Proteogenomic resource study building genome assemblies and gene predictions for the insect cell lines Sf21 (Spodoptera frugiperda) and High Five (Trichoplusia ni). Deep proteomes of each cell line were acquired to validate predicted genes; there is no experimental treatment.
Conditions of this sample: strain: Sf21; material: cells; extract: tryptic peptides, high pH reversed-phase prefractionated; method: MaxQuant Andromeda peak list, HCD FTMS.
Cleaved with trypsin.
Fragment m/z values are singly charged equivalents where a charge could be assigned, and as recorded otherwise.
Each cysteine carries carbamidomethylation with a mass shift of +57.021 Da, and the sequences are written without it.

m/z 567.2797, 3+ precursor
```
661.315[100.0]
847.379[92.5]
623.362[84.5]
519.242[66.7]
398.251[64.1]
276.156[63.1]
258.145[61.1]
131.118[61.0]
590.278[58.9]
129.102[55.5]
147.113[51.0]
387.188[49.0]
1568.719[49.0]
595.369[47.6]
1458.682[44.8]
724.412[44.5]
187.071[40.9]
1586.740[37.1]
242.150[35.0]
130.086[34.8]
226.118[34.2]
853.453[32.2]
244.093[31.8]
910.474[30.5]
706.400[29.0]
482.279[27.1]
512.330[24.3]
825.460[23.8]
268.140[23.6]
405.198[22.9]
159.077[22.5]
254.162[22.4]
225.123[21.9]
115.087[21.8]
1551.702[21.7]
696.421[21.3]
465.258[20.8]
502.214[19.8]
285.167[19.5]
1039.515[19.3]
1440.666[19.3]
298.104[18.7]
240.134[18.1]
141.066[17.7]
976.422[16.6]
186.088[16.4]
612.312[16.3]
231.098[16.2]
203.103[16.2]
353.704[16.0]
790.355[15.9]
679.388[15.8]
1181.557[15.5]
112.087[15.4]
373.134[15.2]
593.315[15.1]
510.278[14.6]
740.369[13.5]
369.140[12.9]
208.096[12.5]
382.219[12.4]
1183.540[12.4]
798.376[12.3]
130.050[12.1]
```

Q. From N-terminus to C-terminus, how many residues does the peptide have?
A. 15 residues.

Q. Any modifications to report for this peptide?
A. No modification to report.

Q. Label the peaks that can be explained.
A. y6 (661.315), y8 (847.379), b5 (623.362), y4 (519.242), b3 (398.251), y2 (276.156), y2-H2O (258.145), y5 (590.278), y1-H2O (129.102), y1 (147.113), y3-H2O (387.188), y14-H2O (1568.719), a5 (595.369), y13 (1458.682), b6 (724.412), internal EG (187.071), y14 (1586.740), b2 (242.150), y1-NH3 (130.086), internal PQ (226.118), b7 (853.453), internal NE (244.093), b8 (910.474), b6-H2O (706.400), a7 (825.460), y3 (405.198), internal EG-CO (159.077), internal RP (254.162), b2-NH3 (225.123), y4-NH3 (502.214), internal QR (285.167), b9 (1039.515), y13-H2O (1440.666), y9 (976.422), internal AN (186.088), internal TE (231.098), y3++ (203.103), b6-H2O++ (353.704), y7 (790.355), imm. R-NH3 (112.087), internal NEE (373.134), internal QRPQ (510.278), internal QRP (382.219)

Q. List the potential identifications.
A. {"LQRPQTEGEAANEEK": "almost certain"}

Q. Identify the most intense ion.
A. The ion observed at m/z 661.315 is y6. It represents the last 6 residues (AANEEK), charge 1+.